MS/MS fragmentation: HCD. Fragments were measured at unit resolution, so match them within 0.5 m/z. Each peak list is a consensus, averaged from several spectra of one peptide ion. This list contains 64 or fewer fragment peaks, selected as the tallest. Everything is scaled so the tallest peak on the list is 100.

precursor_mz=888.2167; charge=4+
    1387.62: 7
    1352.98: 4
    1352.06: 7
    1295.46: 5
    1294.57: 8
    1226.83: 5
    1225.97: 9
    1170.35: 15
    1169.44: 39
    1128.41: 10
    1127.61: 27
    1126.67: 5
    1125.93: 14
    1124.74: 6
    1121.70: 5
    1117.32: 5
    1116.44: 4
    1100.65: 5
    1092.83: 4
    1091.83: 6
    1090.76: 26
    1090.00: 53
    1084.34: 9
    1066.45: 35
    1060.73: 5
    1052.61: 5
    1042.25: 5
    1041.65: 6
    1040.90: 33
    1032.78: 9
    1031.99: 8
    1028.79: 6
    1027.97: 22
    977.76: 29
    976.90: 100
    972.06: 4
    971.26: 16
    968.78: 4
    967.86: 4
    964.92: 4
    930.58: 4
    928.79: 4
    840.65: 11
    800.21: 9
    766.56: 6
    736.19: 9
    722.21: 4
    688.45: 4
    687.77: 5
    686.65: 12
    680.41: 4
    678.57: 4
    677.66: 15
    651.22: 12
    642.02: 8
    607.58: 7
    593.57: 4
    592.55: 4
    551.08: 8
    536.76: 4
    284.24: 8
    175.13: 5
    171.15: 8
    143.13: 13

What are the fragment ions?
175.13: y1
766.56: y6
1052.61: y9
976.90: y17²⁺
1040.90: y18²⁺
1090.00: y19²⁺
1169.44: y21²⁺
1225.97: y22²⁺
1294.57: y23²⁺
971.26: y26³⁺
1027.97: y28³⁺
1127.61: y31³⁺
171.15: b2
284.24: b3
1100.65: b11
686.65: b14²⁺
736.19: b15²⁺
800.21: b16²⁺
642.02: b13-H2O²⁺
143.13: a2
1125.93: y20²⁺ or b32³⁺

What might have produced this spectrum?
GLLADGLHADHLSAVQPYSRPVTVGTQSYELVR
Chance of being right: 0.99